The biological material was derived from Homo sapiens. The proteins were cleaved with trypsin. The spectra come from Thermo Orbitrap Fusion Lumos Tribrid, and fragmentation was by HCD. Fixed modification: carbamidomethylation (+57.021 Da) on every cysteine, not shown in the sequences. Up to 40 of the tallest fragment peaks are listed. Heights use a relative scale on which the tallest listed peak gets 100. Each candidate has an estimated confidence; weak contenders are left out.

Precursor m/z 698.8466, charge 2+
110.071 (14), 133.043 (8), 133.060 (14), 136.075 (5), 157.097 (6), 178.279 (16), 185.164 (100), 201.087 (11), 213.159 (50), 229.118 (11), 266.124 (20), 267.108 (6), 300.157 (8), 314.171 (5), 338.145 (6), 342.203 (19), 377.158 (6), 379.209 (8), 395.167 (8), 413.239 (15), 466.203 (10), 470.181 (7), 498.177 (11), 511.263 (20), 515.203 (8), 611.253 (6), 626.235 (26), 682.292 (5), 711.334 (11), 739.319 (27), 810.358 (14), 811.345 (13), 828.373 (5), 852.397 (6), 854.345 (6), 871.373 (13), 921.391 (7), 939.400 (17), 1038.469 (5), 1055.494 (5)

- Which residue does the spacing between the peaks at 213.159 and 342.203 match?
  The gap equals 129.044 and corresponds to glutamate (E), which has a residue mass of 129.043.

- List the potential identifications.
  1) LVEALCAEHQIN, 99%

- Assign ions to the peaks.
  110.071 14 immonium H
133.043 8 immonium C(cam)
133.060 14 y1
136.075 5 ?
157.097 6 ?
178.279 16 ?
185.164 100 a2
201.087 11 int. EA
213.159 50 b2
229.118 11 y2-17
266.124 20 int. HQ
267.108 6 int. EH
300.157 8 int. VEA
314.171 5 int. EAL
338.145 6 int. AEH
342.203 19 b3
377.158 6 int. EHQ-18
379.209 8 int. HQI
395.167 8 int. EHQ
413.239 15 b4
466.203 10 int. AEHQ
470.181 7 ?
498.177 11 int. CAEH
511.263 20 y4
515.203 8 ?
611.253 6 ?
626.235 26 ?
682.292 5 ?
711.334 11 ?
739.319 27 ?
810.358 14 ?
811.345 13 ?
828.373 5 ?
852.397 6 ?
854.345 6 y7-17
871.373 13 y7
921.391 7 ?
939.400 17 ?
1038.469 5 y9-17
1055.494 5 y9

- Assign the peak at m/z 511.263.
  The ion observed at m/z 511.263 is y4. It represents the last 4 residues (HQIN), charge 1+.